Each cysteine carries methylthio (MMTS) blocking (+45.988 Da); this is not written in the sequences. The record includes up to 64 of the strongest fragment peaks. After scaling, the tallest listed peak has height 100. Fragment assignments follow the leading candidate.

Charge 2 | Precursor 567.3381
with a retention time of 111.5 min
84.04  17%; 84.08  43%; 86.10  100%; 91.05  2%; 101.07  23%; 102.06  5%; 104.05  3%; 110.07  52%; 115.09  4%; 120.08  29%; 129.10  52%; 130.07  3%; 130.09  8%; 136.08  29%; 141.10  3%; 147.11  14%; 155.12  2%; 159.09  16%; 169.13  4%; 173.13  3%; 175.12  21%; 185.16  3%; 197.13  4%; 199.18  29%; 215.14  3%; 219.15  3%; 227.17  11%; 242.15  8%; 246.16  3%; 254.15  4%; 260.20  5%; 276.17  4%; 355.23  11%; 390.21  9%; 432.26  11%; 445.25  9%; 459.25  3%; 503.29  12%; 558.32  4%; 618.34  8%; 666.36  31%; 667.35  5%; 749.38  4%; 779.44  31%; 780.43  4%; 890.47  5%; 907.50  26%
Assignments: y1 175.12; y2 276.17; y3 390.21; y4 503.29; y5 666.36; y6 779.44; y7 907.50; b2 227.17; b3 355.23; y7-NH3 890.47; y7-H2O²⁺ 445.25; a2 199.18; internal-LQ 242.15; imm. Q-NH3 84.04; imm. L/I 86.10; imm. Q 101.07; imm. Y 136.08
Peptide: LLQLYLNTR [confident, 99%]
Modified residues: none
Elemental formula: C52H88N14O14
Bond coverage: 7 of 8
Protein match: Cell morphogenesis protein PAG1 (TAO3, P40468)
Position in protein: 613-621
Observed mass: 1132.662 Da
Order not shown by the fragments: none

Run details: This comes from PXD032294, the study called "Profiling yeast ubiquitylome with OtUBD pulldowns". The sample material stems from Saccharomyces cerevisiae. Recorded for this sample: material: whole cell lysate, affinity pulldown eluate; medium: YPD; time: mid-exponential phase. Peptides were produced with trypsin as the protease. The instrument in this experiment was Q Exactive.